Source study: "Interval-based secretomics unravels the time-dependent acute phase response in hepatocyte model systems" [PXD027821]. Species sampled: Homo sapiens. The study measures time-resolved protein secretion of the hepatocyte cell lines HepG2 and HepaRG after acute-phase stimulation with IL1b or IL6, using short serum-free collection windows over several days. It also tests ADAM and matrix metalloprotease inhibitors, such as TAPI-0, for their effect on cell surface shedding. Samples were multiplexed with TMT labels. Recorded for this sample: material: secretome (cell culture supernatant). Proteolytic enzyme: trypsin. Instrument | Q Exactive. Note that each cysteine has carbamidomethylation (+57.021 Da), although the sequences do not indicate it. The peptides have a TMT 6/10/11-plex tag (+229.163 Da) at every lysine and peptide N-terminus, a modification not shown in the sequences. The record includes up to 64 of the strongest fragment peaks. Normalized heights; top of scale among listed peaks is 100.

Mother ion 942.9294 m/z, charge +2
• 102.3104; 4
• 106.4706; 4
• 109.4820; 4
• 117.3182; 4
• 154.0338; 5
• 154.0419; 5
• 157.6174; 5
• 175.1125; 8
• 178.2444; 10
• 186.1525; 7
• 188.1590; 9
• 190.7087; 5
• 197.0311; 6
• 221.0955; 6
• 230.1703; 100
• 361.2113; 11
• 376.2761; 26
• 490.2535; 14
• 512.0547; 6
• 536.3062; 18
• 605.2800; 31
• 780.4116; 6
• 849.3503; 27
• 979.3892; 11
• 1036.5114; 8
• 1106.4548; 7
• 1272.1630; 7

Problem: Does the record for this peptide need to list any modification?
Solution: Negative.

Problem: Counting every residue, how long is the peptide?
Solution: Residues: 11.

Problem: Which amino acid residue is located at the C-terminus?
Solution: Lysine [K].

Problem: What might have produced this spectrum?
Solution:
1. MEDEDEQGWCK - 99%

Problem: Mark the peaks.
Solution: 376.28 [y1], 536.31 [y2], 1036.51 [y6], 361.21 [b1], 490.25 [b2], 605.28 [b3], 849.35 [b5], 1106.45 [b7], 230.17 [tag ion]

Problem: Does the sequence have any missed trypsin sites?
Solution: No site was missed.

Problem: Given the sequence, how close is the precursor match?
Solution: Error +0.4 ppm vs. calculated m/z 942.9290.

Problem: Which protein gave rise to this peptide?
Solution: Protein kinase C and casein kinase substrate in neurons protein 2 (PACSIN2, Q9UNF0), residues 456 to 466.

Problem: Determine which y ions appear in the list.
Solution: y1, y2 and y6.